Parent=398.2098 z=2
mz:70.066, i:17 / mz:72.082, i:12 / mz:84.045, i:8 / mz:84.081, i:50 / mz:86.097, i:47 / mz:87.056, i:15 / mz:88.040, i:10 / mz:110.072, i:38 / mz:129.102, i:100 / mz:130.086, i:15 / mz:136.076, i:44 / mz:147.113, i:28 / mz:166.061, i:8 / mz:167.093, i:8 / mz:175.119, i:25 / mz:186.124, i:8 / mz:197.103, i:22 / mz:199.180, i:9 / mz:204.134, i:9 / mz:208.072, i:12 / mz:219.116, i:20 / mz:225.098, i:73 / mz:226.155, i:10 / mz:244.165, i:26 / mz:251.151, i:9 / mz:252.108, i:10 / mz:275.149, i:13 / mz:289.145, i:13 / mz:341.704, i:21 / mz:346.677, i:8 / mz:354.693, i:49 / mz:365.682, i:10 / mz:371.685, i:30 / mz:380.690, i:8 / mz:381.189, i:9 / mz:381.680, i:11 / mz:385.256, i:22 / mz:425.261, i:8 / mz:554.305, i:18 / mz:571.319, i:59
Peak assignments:
- 175.119: y1 +R
- 385.256: y3 +PL
- 571.319: y5 +GE
- 354.693: y6²⁺ +H
- 225.098: b2 +SH
- 197.103: a2
- 70.066: immonium P
- 84.045: immonium E-H2O
- 86.097: immonium L/I
- 110.072: immonium H
Leading candidate: SHGEPLR (confident)
Mods: none; Theoretical neutral mass: 794.4035 Da; Precursor mass error: +1.9 ppm; Intensity explained: 40%; Bonds covered: 4 of 6; Precursor neutral mass: 794.405 Da; Order taken from the database: G3-E4, P5-L6

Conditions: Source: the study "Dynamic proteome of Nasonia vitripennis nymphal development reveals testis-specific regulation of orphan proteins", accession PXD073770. The sample analysed here came from Nasonia vitripennis. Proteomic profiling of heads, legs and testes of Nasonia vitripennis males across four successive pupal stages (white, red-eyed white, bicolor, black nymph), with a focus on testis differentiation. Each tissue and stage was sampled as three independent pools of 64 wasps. The proteins had been digested by trypsin. Acquisition was done on Q Exactive HF.